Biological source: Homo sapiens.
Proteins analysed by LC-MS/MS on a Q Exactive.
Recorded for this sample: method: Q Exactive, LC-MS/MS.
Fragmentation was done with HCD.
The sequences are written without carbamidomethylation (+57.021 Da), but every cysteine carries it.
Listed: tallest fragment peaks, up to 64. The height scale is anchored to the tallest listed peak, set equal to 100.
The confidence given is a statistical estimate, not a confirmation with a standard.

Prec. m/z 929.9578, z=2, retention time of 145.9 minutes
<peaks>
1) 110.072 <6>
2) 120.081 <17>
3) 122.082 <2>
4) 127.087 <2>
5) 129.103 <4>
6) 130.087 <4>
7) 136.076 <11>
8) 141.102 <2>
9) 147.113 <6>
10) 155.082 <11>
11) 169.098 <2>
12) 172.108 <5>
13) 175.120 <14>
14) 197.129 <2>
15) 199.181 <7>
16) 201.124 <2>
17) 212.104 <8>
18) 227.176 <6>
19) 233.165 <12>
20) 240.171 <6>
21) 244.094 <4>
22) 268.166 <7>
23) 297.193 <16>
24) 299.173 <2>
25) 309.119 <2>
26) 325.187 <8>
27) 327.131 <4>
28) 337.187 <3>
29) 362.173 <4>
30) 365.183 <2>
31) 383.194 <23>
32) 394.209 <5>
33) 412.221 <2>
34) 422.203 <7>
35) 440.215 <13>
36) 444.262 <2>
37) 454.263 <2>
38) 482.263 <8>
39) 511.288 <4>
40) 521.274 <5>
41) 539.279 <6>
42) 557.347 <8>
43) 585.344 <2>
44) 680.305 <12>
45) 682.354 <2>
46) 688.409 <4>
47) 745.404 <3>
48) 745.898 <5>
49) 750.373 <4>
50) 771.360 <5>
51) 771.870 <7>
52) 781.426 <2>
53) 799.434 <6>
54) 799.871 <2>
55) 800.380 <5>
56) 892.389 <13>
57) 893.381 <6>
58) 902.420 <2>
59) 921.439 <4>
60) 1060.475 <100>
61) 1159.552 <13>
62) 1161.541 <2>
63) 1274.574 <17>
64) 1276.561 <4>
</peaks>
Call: FIGPGIDVPAPDMSTGER (90%)
Mods: none
Theoretical neutral mass: 1857.8931 Da
Matched intensity: 62%
Backbone bonds with an ion: 8 of 17
Taxon: Homo sapiens
Fragment assignments: 175.120 is y(1); 680.305 is y(6); 892.389 is y(8); 1060.475 is y(10); 1159.552 is y(11); 1274.574 is y(12); 771.360 is y(15)^2; 799.871 is y(16)^2; 585.344 is b(6); 799.434 is b(8); 682.354 is b(7)-H2O; 781.426 is b(8)-H2O; 233.165 is a(2); 557.347 is a(6); 921.439 is parent-NH3^2; 127.087 is int(GP-CO); 141.102 is int(PA-CO); 155.082 is int(GP); 169.098 is int(PA); 197.129 is int(VP); 212.104 is int(GPG); 268.166 is int(IGP); 325.187 is int(IGPG); 383.194 is int(PGID); 482.263 is int(PGIDV); 120.081 is immonium F